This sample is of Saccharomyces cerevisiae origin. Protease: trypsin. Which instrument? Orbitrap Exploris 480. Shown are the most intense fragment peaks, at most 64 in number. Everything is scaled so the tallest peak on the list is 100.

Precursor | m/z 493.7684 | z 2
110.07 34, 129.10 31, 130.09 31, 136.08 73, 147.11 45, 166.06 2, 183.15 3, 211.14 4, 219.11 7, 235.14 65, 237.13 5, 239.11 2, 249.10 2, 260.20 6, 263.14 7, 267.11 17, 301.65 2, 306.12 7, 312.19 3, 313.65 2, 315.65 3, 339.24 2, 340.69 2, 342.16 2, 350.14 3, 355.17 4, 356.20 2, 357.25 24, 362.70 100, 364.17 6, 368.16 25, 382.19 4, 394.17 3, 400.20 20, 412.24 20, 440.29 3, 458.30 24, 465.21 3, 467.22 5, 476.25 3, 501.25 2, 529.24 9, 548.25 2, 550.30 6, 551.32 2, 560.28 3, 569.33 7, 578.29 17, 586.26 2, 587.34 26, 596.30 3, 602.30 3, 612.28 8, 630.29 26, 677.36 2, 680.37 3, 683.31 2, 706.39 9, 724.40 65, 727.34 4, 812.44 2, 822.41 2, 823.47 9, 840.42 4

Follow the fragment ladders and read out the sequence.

Taking the precursor at m/z 493.7684 with its charge of 2+, we get a neutral mass of 985.522 Da.

y ladder as read from the C-terminus, with water plus a proton (19.018) as the base:
y1 147.11: +128.09 = K
y2 260.20: +113.09 = L/I
y3 357.25: +97.05 = P
y4 458.30: +101.05 = T
y5 587.34: +129.04 = E
y6 724.40: +137.06 = H
y7 823.47: +99.07 = V
Subtract the last y ion from the whole peptide (MH+): 163.06 = Y

b series (read from the N-terminus; start 1.007, a proton):
b2 263.14: +262.13 = maybe V + Y; order not shown
b3 400.20: +137.06 = H
b4 529.24: +129.04 = E
b5 630.29: +101.05 = T
b6 727.34: +97.05 = P
b7 840.42: +113.08 = L/I
Delta (MH+ - H2O - last b): 128.10 = K

The match is YVHETPLK (calculated mass 985.523 Da). The mass differences alone cannot distinguish L from I.

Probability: 99%
Fragment matches: imm H at 110.07; y1-H2O at 129.10; y1-NH3 at 130.09; imm Y at 136.08; y1 at 147.11; PL-CO internal at 183.15; PL internal at 211.14; a2 at 235.14; VH internal at 237.13; HE-CO internal at 239.11; HE-H2O internal at 249.10; y2 at 260.20; b2 at 263.14; HE internal at 267.11; TPL internal at 312.19; b5(2+) at 315.65; y3-H2O at 339.24; b6-H2O(2+) at 355.17; y3 at 357.25; y6(2+) at 362.70; b6(2+) at 364.17; HET internal at 368.16; b3-H2O at 382.19; b3 at 400.20; y7(2+) at 412.24; y4-H2O at 440.29; y4 at 458.30; HETP internal at 465.21; VHET internal at 467.22; a4 at 501.25; b4 at 529.24; y5-H2O at 569.33; y5 at 587.34; a5 at 602.30; b5-H2O at 612.28; b5 at 630.29; y6-H2O at 706.39; y6 at 724.40; b6 at 727.34; b7-H2O at 822.41; y7 at 823.47; b7 at 840.42